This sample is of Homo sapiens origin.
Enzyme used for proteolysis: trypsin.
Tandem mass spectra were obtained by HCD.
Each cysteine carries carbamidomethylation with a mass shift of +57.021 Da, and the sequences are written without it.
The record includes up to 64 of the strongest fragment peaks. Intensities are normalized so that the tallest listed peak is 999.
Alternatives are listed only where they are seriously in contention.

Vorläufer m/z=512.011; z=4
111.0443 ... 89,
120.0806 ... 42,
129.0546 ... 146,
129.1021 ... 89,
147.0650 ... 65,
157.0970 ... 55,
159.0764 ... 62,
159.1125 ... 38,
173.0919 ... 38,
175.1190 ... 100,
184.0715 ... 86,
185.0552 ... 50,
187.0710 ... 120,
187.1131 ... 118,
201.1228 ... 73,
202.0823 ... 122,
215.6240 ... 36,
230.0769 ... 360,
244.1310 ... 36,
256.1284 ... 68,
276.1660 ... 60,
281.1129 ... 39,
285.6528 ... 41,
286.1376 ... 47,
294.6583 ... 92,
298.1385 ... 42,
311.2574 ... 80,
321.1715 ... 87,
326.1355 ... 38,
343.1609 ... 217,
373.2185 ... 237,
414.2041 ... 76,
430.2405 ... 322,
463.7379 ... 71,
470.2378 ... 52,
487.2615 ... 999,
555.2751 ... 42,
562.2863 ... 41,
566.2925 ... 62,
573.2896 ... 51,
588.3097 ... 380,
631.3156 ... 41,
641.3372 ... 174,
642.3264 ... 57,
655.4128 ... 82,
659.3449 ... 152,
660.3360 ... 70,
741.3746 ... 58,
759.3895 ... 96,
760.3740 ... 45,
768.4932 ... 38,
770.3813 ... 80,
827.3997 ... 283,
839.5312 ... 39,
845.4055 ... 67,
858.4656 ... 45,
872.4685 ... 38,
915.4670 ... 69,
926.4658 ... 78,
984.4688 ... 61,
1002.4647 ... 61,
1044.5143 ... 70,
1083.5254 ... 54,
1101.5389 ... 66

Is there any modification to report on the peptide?
No modifications to list.

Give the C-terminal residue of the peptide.
R, arginine.

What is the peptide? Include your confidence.
NDISEDKLSVVGEATGGPTR
Posterior probability: 0.99

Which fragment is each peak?
* 175.1190 = y1
* 276.1660 = y2
* 373.2185 = y3
* 187.1131 = y3^2
* 430.2405 = y4
* 215.6240 = y4^2
* 487.2615 = y5
* 588.3097 = y6
* 294.6583 = y6^2
* 659.3449 = y7
* 845.4055 = y9
* 230.0769 = b2
* 343.1609 = b3
* 1002.4647 = b9
* 1101.5389 = b10
* 470.2378 = y5-NH3
* 285.6528 = y6-H2O^2
* 641.3372 = y7-H2O
* 321.1715 = y7-H2O^2
* 770.3813 = y8-H2O
* 827.3997 = y9-H2O
* 414.2041 = y9-H2O^2
* 926.4658 = y10-H2O
* 463.7379 = y10-H2O^2
* 326.1355 = b3-NH3
* 984.4688 = b9-H2O
* 1083.5254 = b10-H2O
* 202.0823 = a2
* 129.1021 = int. VG-CO
* 157.0970 = int. VG
* 159.0764 = int. TG
* 173.0919 = int. AT
* 187.0710 = int. GE
* 201.1228 = int. IS
* 244.1310 = int. DK
* 256.1284 = int. GPT
* 286.1376 = int. VGE

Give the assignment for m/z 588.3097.
m/z 588.3097, ion y6, the last 6 residues (TGGPTR), charge 1+.

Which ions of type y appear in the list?
y1, y2, y3, y4, y5, y6, y7 and y9.